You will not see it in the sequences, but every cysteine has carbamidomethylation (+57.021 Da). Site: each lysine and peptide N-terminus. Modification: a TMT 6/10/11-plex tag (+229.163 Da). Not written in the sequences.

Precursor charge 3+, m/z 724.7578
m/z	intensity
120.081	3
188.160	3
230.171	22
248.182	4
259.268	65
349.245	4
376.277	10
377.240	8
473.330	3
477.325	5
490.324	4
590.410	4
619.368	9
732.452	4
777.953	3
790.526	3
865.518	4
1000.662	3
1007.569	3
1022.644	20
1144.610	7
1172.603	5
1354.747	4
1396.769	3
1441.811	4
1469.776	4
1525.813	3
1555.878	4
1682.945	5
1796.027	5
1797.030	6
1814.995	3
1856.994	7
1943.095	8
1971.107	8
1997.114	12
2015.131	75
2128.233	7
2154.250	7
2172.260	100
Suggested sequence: FIELTTSEPISILTK + a sodium ion in place of a proton (+21.982 Da) (site open), probable
Taxon: Bacillus subtilis
Neutral mass: 2171.252 Da
Assignments: 120.081 -> immonium F, 230.171 -> intact tag, 349.245 -> a1, 376.277 -> y1, 377.240 -> b1, 477.325 -> y2, 490.324 -> b2, 590.410 -> y3, 619.368 -> b3, 732.452 -> b4, 790.526 -> y5, 1000.662 -> y7, 1144.610 -> a8, 1172.603 -> b8, 1469.776 -> b11, 1682.945 -> y13, 1796.027 -> y14, 1797.030 -> y14 13C, 2172.260 -> precursor

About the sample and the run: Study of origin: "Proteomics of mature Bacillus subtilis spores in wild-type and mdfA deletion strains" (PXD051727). Organism: Bacillus subtilis PY79. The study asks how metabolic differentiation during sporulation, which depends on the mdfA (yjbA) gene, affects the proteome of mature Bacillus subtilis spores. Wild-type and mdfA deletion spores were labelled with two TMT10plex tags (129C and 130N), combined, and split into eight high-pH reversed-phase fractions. Conditions of this sample: strain: PY79; material: mature spores; extract: high pH reversed-phase peptide fraction; fraction: 6. The digesting enzyme was trypsin. Recorded on Orbitrap Fusion.